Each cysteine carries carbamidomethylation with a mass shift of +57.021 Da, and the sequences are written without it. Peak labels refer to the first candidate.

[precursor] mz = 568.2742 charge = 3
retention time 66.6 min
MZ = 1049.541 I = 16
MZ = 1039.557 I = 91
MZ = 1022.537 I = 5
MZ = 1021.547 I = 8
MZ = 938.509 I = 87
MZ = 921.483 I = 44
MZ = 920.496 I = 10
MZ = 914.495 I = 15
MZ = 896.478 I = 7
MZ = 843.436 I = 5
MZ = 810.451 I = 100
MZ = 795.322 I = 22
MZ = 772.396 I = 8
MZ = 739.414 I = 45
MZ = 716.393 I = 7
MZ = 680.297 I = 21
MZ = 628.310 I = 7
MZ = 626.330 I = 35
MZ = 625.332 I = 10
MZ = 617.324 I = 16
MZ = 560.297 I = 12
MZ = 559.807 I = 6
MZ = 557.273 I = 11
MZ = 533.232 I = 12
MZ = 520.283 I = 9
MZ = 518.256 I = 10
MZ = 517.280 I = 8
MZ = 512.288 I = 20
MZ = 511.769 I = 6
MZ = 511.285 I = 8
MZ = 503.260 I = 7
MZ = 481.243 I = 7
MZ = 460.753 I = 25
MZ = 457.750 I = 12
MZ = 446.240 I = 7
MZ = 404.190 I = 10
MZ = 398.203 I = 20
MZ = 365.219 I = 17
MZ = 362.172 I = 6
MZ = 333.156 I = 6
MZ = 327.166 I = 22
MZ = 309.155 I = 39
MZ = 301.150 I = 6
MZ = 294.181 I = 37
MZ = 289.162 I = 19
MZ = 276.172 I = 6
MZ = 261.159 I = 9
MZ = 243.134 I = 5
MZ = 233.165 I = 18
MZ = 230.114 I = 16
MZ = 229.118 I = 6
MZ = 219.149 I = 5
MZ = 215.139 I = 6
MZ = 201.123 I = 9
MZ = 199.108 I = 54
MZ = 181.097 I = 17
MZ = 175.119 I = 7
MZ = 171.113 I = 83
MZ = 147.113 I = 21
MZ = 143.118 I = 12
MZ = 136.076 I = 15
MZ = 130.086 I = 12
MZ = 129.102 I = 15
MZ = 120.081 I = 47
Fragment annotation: 120.08: imm(F); 795.32: y6; 680.30: y5; 289.16: y2; 233.17: a2; 136.08: imm(Y); 533.23: y4; 404.19: y3; 261.16: b2; 175.12: y1
Top hit: FILSYGNIDFEDNR (90%)
PTMs: none | Precursor mass error: +0.5 ppm | Protein: glutathione transferase (PSYICH_LOCUS1989, A0A9P0G3H6) | Protein's organism: Psylliodes chrysocephalus | Residues the ladder does not order: F1-I2, L3-I8

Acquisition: Source organism: Psylliodes chrysocephalus. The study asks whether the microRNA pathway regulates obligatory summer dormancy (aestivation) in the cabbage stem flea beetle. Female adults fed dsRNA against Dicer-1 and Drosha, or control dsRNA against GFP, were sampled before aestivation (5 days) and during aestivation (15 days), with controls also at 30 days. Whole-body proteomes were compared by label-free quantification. Conditions of this sample: material: whole body, adult females (pool of 4). Digested with trypsin. How were the spectra acquired? On Q Exactive, using HCD.